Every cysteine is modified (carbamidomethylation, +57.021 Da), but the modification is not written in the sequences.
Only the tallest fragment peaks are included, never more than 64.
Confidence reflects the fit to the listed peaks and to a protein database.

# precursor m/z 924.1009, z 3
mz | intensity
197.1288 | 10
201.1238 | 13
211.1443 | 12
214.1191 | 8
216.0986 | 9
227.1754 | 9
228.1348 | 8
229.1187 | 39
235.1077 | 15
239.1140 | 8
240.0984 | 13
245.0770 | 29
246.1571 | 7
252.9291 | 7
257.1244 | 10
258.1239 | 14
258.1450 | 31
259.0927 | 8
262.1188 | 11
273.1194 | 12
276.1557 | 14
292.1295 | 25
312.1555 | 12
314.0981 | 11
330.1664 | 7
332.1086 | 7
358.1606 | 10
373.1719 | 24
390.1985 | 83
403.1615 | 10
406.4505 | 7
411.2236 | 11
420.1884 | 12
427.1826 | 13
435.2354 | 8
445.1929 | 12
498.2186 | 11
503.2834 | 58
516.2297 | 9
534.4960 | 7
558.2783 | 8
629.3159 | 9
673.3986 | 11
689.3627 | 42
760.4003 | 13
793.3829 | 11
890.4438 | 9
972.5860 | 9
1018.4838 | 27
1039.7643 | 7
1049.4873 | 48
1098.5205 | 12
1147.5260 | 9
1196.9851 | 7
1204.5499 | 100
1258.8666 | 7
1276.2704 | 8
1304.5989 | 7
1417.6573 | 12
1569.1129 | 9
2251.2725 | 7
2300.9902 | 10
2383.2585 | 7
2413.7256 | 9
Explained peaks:
276.1557 → y2
390.1985 → y3
503.2834 → y4
689.3627 → y5
760.4003 → y6
1018.4838 → y8
1147.5260 → y9
1204.5499 → y10
1417.6573 → y12
229.1187 → b2
358.1606 → b3
445.1929 → b4
558.2783 → b5
629.3159 → b6
258.1450 → y2-18
373.1719 → y3-17
427.1826 → b4-18
201.1238 → a2
330.1664 → a3
214.1191 → NV internal
228.1348 → IN internal
235.1077 → AY internal
245.0770 → DE internal
257.1244 → QQ internal
258.1239 → AW internal
259.0927 → EE internal
273.1194 → SAN internal
292.1295 → YQ internal
314.0981 → DES-18 internal
332.1086 → DES internal
420.1884 → YQQ internal
Sequences that fit: {"LDESLAYQQFSANVGEEEAWINEK": "99%"}
Molecular formula: C122H180N30O44 | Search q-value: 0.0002 | Residues whose order the peaks leave open: L1-D2, Y7-A12, N13-V14, E23-K24

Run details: The proteins had been digested by trypsin. For these measurements the instrument was Q Exactive.